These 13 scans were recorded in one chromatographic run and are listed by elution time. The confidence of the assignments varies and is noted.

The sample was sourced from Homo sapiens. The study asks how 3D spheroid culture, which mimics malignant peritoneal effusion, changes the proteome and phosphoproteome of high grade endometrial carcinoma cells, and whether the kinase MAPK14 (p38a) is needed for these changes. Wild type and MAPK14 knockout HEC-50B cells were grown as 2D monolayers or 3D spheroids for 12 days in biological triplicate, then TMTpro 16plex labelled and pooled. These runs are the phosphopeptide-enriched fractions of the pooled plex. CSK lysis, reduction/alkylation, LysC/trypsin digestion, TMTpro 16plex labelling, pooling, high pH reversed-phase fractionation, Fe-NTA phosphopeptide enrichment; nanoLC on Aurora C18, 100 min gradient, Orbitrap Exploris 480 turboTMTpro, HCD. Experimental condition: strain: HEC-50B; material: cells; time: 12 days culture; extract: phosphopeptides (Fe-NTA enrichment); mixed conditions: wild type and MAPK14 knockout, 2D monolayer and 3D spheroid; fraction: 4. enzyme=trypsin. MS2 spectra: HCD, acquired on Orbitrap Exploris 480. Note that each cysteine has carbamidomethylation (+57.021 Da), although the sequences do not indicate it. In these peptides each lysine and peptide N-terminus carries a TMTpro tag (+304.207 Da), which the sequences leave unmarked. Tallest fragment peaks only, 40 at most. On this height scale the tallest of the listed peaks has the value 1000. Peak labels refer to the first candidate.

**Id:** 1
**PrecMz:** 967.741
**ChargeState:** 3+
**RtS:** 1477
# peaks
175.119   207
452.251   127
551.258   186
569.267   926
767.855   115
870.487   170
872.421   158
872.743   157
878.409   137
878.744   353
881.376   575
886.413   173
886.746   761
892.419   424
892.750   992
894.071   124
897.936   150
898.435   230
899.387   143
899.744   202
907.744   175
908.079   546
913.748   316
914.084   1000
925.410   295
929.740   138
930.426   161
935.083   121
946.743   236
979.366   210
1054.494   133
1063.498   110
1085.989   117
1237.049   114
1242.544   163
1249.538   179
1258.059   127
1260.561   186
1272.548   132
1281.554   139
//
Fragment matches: 175.119 is y(1) +R, 569.267 is y(5), 899.387 is y(8) +SQD, 452.251 is b(1) +M[Oxidation], 551.258 is y(5)-18, 881.376 is y(8)-18, 767.855 is y(13)-18(2+), 935.083 is prec-98(3+)
Suggested sequence: M[Oxidation]GPS[Phospho]GGEGM[Oxidation]EPERRDSQDGSSYR
Confidence: 45%
Lower-ranked matches: M[Oxidation]GPSGGEGM[Oxidation]EPERRDS[Phospho]QDGSSYR 10%

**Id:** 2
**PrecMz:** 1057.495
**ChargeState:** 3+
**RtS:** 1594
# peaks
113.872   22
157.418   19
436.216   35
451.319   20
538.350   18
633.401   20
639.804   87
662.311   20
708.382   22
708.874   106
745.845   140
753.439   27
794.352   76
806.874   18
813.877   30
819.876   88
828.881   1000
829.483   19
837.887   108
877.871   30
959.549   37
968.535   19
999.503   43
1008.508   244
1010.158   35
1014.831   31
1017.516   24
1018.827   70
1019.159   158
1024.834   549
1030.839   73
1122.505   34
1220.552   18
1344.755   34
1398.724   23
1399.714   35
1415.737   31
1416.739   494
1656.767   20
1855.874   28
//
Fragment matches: 436.216 is y(4), 662.311 is y(6) +PE, 1122.505 is y(11), 639.804 is y(12)(2+) +R, 745.845 is y(14)(2+) +PD, 877.871 is y(16)(2+) +PS[Phospho], 633.401 is b(3) +ATR, 1416.739 is b(11), 708.874 is b(11)(2+), 1656.767 is y(16)-98, 828.881 is y(16)-98(2+), 1220.552 is y(24)-98(2+), 1398.724 is b(11)-18, 1399.714 is b(11)-17, 1024.834 is prec-98(3+)
Suggested sequence: ATRPASTSQPDPS[Phospho]PDRSANTSPESSSR
Confidence: 90%
Matched intensity: 67% | From protein: B-cell lymphoma 3 protein (BCL3, P20749)

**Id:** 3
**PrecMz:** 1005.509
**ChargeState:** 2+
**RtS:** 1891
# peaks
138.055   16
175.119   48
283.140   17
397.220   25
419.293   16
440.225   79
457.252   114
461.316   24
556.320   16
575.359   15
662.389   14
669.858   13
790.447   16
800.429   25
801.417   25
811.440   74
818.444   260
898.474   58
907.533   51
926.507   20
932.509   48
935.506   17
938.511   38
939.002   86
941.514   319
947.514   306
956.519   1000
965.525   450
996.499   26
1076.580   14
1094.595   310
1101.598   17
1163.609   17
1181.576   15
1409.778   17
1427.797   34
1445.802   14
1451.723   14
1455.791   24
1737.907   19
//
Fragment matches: 175.119 is y(1) +R, 457.252 is y(4) +PGQ, 556.320 is y(5) +V, 811.440 is y(8) +PAS, 898.474 is y(9) +S, 1094.595 is y(11) +PV, 461.316 is b(1) +R, 575.359 is b(2) +N, 662.389 is b(3) +S, 440.225 is y(4)-17, 397.220 is y(8)-18(2+), 1076.580 is y(11)-18, 1163.609 is y(12)-98, 1451.723 is y(15)-98, 818.444 is b(5)-98, 1101.598 is b(8)-98, 1455.791 is b(12)-98, 1737.907 is b(15)-98, 956.519 is prec-98(2+), 996.499 is prec-18(2+), 283.140 is int PGQ
Suggested sequence: RNSSS[Phospho]PVSPASVPGQR
Confidence: 95%
Matched intensity: 59% | From protein: Probable E3 ubiquitin-protein ligase IRF2BPL (IRF2BPL, Q9H1B7)

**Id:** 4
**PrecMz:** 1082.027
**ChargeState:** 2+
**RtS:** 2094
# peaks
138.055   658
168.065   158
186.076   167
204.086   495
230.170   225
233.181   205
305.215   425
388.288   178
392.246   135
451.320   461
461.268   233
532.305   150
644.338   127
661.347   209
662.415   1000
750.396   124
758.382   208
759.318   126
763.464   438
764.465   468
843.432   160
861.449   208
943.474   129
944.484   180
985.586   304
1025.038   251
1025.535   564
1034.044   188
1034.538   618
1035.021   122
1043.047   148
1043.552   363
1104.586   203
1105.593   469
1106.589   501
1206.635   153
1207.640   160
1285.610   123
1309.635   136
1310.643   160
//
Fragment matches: 451.320 is y(1) +K, 662.415 is y(3) +PN, 763.464 is y(4) +T, 1104.586 is y(7) +PED, 392.246 is b(1) +S, 759.318 is b(4) +S[Phospho]AE, 758.382 is y(11)-18(2+), 461.268 is b(2)-98, 532.305 is b(3)-98, 661.347 is b(4)-98, 305.215 is tag ion
Suggested sequence: SS[Phospho]AEAQTPEDTPNK
Confidence: 80%
Lower-ranked matches: SSAEAQT[Phospho]PEDTPNK 15%
From protein: Trans-Golgi network integral membrane protein 2 (TGOLN2, O43493)

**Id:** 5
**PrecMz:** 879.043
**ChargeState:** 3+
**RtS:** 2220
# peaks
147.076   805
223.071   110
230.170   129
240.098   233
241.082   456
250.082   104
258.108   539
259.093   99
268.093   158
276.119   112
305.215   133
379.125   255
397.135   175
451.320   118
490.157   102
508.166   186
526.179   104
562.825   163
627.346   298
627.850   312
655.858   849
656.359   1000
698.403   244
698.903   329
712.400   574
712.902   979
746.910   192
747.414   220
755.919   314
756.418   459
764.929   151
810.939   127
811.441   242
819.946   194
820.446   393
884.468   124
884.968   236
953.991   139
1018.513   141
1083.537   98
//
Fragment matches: 562.825 is b(4)(2+), 305.215 is tag ion
Suggested sequence: KEEEDDY[Phospho]EAASDFY[Phospho]R
Confidence: 40%
Lower-ranked matches: KEEEDDY[Phospho]EAAS[Phospho]DFYR 15%

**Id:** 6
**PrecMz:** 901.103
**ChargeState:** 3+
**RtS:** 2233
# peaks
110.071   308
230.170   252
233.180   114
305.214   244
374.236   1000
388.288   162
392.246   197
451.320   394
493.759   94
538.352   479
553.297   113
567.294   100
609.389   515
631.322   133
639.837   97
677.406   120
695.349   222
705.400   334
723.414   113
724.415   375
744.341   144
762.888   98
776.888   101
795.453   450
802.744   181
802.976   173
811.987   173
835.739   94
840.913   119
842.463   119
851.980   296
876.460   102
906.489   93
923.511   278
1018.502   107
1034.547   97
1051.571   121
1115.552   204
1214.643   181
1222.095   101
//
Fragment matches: 451.320 is y(1) +K, 538.352 is y(2) +S, 609.389 is y(3) +A, 724.415 is y(4) +D, 795.453 is y(5) +A, 923.511 is y(6) +Q, 1051.571 is y(7) +Q, 1214.643 is y(8) +Y, 1018.502 is y(15)(2+), 1115.552 is y(17)(2+) +PP, 744.341 is b(10)(2+), 906.489 is y(6)-17, 1034.547 is y(7)-17, 705.400 is b(4)-98, 842.463 is b(5)-98, 493.759 is b(7)-98(2+), 567.294 is b(8)-98(2+), 631.322 is b(9)-98(2+), 695.349 is b(10)-98(2+), 776.888 is b(11)-98(2+), 840.913 is b(12)-98(2+), 110.071 is imm(H), 305.214 is tag ion
Suggested sequence: S[Phospho]PPHHSGFQQYQQADASK
Confidence: 90%
Lower-ranked matches: SPPHHS[Phospho]GFQQYQQADASK 5%
Matched intensity: 61% | From protein: Nonsense-mediated mRNA decay factor SMG7 (SMG7, Q92540)

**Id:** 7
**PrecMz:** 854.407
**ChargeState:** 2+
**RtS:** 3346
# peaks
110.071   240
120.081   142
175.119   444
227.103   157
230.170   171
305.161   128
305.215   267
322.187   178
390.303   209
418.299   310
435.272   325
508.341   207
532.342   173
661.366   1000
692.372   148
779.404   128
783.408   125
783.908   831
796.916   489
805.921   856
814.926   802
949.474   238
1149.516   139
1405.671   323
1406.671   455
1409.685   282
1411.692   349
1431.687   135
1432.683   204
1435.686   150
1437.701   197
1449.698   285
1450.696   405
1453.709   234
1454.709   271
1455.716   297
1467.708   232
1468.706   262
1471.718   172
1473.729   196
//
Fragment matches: 175.119 is y(1) +R, 322.187 is y(2) +F, 435.272 is y(3) +I, 661.366 is y(5) +PE, 418.299 is b(1) +L, 532.342 is b(2) +N, 692.372 is b(3) +C, 779.404 is b(4) +S, 305.161 is y(2)-17, 949.474 is b(6)-98, 390.303 is a(1), 120.081 is imm(F), 305.215 is tag ion
Suggested sequence: LNCSTS[Phospho]PEIFR
Confidence: 95%
Lower-ranked matches: LNCST[Phospho]SPEIFR 5%
Matched intensity: 30% | From protein: La-related protein 6 (LARP6, Q9BRS8)

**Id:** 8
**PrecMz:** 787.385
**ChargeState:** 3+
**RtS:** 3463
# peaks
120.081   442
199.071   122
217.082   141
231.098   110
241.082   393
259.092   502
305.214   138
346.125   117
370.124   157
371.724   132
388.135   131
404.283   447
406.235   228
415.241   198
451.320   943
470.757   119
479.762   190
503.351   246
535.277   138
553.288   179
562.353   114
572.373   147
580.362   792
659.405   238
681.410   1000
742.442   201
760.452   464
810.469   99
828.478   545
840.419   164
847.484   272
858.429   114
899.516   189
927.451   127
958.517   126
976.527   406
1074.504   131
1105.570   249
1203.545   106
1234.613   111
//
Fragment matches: 451.320 is y(1) +K, 580.362 is y(2) +E, 681.410 is y(3) +T, 828.478 is y(4) +F, 899.516 is y(5) +A, 404.283 is b(1) +V, 503.351 is b(2) +V, 858.429 is b(5) +S[Phospho]ST, 1074.504 is b(7) +SE, 1203.545 is b(8) +E, 562.353 is y(2)-18, 810.469 is y(4)-18, 572.373 is b(3)-98, 659.405 is b(4)-98, 760.452 is b(5)-98, 840.419 is b(5)-18, 847.484 is b(6)-98, 927.451 is b(6)-18, 976.527 is b(7)-98, 1105.570 is b(8)-98, 1234.613 is b(9)-98, 199.071 is int SE-18, 217.082 is int SE, 231.098 is int TE, 241.082 is int EE-18, 259.092 is int EE, 346.125 is int SEE, 370.124 is int EEE-18, 388.135 is int EEE, 120.081 is imm(F), 305.214 is tag ion
Suggested sequence: VVS[Phospho]STSEEEEAFTEK
Confidence: 95%
Matched intensity: 86% | From protein: Oxidation resistance protein 1 (OXR1, Q8N573)

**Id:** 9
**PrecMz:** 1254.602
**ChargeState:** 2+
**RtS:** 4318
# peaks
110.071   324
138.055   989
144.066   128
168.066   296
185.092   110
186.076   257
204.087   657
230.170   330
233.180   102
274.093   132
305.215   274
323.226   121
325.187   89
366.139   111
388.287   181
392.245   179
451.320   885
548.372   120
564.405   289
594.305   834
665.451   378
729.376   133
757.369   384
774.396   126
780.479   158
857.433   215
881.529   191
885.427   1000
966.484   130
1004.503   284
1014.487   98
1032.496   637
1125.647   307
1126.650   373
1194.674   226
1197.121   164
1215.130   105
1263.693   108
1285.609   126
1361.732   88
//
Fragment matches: 451.320 is y(1) +K, 564.405 is y(2) +L, 665.451 is y(3) +T, 780.479 is y(4) +D, 881.529 is y(5) +T, 1125.647 is y(7) +PF, 392.245 is b(1) +S, 594.305 is b(3) +SD, 757.369 is b(4) +Y, 885.427 is b(5) +Q, 1032.496 is b(6) +F, 1194.674 is y(8)-98, 966.484 is y(14)-98(2+), 1014.487 is b(6)-18, 1285.609 is b(9)-98, 729.376 is a(4), 857.433 is a(5), 1004.503 is a(6), 185.092 is int PS, 305.215 is tag ion, 1126.650 is y(7) isotope
Suggested sequence: SSDYQFPSS[Phospho]PFTDTLK
Confidence: 80%
Lower-ranked matches: SSDYQFPS[Phospho]SPFTDTLK 10%
From protein: Protein TASOR (TASOR, Q9UK61)

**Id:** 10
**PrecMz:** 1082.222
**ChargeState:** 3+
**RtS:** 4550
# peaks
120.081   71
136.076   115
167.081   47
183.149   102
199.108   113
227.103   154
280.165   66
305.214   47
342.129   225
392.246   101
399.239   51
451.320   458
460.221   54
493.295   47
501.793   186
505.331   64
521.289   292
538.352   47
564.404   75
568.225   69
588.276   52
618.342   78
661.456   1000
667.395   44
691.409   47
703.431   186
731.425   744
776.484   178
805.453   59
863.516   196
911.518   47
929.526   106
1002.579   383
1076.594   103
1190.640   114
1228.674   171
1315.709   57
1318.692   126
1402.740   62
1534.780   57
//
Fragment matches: 451.320 is y(1) +K, 564.404 is y(2) +I, 661.456 is y(3) +P, 776.484 is y(4) +D, 1002.579 is y(6) +PE, 501.793 is y(6)(2+), 1228.674 is y(8) +PE, 1315.709 is y(9) +S, 1402.740 is y(10) +S, 392.246 is b(1) +S, 521.289 is b(2) +E, 618.342 is b(3) +P, 731.425 is b(4) +L, 929.526 is b(6) +PT, 1076.594 is b(7) +F, 1190.640 is b(8) +N, 1318.692 is b(9) +Q, 911.518 is b(6)-18, 1534.780 is b(11)-98, 493.295 is a(2), 703.431 is a(4), 199.108 is int PT, 227.103 is int EP, 342.129 is int PED, 460.221 is int PTFN, 568.225 is int PEPED, 588.276 is int PTFNQ, 120.081 is imm(F), 305.214 is tag ion
Suggested sequence: SEPLPTFNQFS[Phospho]PISSPEPEDPIK
Confidence: 90%
Matched intensity: 86% | From protein: Zinc finger protein 592 (ZNF592, Q92610)

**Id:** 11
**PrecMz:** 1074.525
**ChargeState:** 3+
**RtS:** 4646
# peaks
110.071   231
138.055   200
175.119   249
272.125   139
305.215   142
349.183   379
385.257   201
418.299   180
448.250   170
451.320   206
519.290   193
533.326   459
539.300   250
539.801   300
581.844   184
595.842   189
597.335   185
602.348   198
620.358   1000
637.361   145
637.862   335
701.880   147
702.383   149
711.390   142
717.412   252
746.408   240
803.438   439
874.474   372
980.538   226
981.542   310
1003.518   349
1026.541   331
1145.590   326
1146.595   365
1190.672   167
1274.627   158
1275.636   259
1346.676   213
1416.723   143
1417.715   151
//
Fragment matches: 175.119 is y(1) +R, 349.183 is y(3) +SS, 448.250 is y(4) +V, 519.290 is y(5) +A, 803.438 is y(8) +GNL, 874.474 is y(9) +A, 1003.518 is y(10) +E, 1145.590 is y(12) +AA, 1274.627 is y(13) +E, 418.299 is b(1) +L, 533.326 is b(2) +D, 620.358 is b(3) +S, 717.412 is b(4) +P, 602.348 is b(3)-18, 980.538 is b(7)-98, 1190.672 is b(9)-98, 272.125 is int EAA, 305.215 is tag ion, 1146.595 is y(12) isotope
Suggested sequence: LDSPPPS[Phospho]PITEASEAAEAAEAGNLAVSSR
Confidence: 99%
Matched intensity: 56% | From protein: 182 kDa tankyrase-1-binding protein (TNKS1BP1, Q9C0C2)

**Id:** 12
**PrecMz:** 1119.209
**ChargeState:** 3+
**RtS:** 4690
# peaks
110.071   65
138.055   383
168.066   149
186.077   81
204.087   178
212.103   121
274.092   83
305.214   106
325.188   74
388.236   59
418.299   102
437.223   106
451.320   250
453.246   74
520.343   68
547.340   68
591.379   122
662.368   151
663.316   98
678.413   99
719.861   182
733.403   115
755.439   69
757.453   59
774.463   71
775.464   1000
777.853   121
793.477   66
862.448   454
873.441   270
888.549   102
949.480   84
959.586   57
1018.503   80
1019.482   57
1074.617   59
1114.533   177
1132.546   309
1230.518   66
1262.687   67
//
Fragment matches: 451.320 is y(1) +K, 873.441 is y(5), 437.223 is y(5)(2+), 418.299 is b(1) +L, 547.340 is b(2) +E, 662.368 is b(3) +D, 733.403 is b(4) +A, 862.448 is b(5) +E, 949.480 is b(6) +S, 1230.518 is b(8) +S[Phospho]N, 520.343 is y(2)-98, 591.379 is y(3)-98, 678.413 is y(4)-98, 775.464 is y(5)-98, 388.236 is y(5)-98(2+), 888.549 is y(6)-98, 959.586 is y(7)-98, 1074.617 is y(8)-98, 1262.687 is y(10)-98, 1018.503 is b(7)-98, 1132.546 is b(8)-98, 212.103 is int NP, 325.188 is int PNL, 453.246 is int PNLQ, 305.214 is tag ion
Suggested sequence: LEDAESS[Phospho]NPNLQSLLSTDALPSAS[Phospho]K
Confidence: 95%
Matched intensity: 69% | From protein: Histone chaperone ASF1A (ASF1A, Q9Y294)

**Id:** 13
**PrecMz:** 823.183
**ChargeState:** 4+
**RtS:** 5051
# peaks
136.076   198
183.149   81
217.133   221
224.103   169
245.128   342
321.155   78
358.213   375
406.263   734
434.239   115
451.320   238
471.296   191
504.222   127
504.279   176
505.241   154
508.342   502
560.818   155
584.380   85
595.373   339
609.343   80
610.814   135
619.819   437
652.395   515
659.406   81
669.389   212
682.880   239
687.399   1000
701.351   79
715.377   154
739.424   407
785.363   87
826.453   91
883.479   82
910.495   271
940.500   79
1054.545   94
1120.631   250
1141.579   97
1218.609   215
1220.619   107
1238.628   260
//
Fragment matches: 451.320 is y(1) +K, 508.342 is y(2) +G, 595.373 is y(3) +S, 652.395 is y(4) +G, 739.424 is y(5) +S, 826.453 is y(6) +S, 883.479 is y(7) +G, 940.500 is y(8) +G, 1054.545 is y(10) +GG, 1141.579 is y(11) +S, 1238.628 is y(12) +P, 619.819 is y(12)(2+), 701.351 is y(13)(2+) +Y, 406.263 is b(1) +T, 687.399 is b(4) +PPS, 1218.609 is b(9), 1220.619 is y(12)-18, 610.814 is y(12)-18(2+), 669.389 is b(4)-18, 910.495 is b(7)-98, 1120.631 is b(9)-98, 659.406 is a(4), 217.133 is int PF-28, 245.128 is int PF, 358.213 is int LPF, 471.296 is int LPFL, 584.380 is int PFLLL, 136.076 is imm(Y)
Suggested sequence: TPPSPGS[Phospho]PLPFLLLSYPSGGGGSSGSGK
Confidence: 98%
Matched intensity: 83% | From protein: Isoform 2 of Protein RUFY3 (RUFY3, Q7L099-2)